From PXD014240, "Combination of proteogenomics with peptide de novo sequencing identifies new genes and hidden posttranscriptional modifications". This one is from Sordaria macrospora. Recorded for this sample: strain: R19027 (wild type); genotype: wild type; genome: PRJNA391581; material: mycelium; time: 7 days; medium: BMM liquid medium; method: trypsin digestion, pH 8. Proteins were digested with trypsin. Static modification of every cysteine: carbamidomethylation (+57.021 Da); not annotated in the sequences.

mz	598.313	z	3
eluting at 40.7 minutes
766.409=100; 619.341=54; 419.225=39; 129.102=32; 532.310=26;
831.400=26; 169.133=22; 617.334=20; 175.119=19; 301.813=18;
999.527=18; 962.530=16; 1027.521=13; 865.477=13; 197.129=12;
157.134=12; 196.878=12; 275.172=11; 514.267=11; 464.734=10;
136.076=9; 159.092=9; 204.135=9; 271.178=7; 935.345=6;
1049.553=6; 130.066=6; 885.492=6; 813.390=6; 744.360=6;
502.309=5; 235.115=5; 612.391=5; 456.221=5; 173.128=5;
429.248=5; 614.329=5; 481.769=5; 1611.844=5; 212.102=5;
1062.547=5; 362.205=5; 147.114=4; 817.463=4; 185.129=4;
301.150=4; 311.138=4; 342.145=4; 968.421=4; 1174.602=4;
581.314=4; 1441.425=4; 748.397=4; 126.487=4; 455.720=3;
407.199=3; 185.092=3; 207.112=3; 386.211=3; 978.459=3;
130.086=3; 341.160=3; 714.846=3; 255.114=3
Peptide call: KGDKWESPVFSIGSAGK, 0.99
Formula: C81H125N21O25; Bond coverage: 13 of 16; Protein: DNA ligase (SMACR_00082, A0A8S8ZKB7); Position in protein: 782-798; Organism: Sordaria macrospora; Neutral mass: 1791.917 Da; Residues whose order the peaks leave open: K1-D3, W5-E6
Peak annotations:
766.409,y8
619.341,y7
419.225,y5
129.102,y1-H2O
532.310,y6
831.400,b7
169.133,int. PV-CO
999.527,a9
962.530,y10
1027.521,b9
865.477,y9
197.129,int. PV
275.172,y3
514.267,b9++
464.734,b8++
159.092,imm W
204.135,y2
1049.553,y11
813.390,b7-H2O
744.360,b6
456.221,b8-NH3++
429.248,b4
481.769,y10++
362.205,y4
147.114,y1
301.150,b3
1174.602,b10
748.397,y8-H2O
455.720,b8-H2O++
407.199,b7-H2O++
185.092,int. SP
130.086,y1-NH3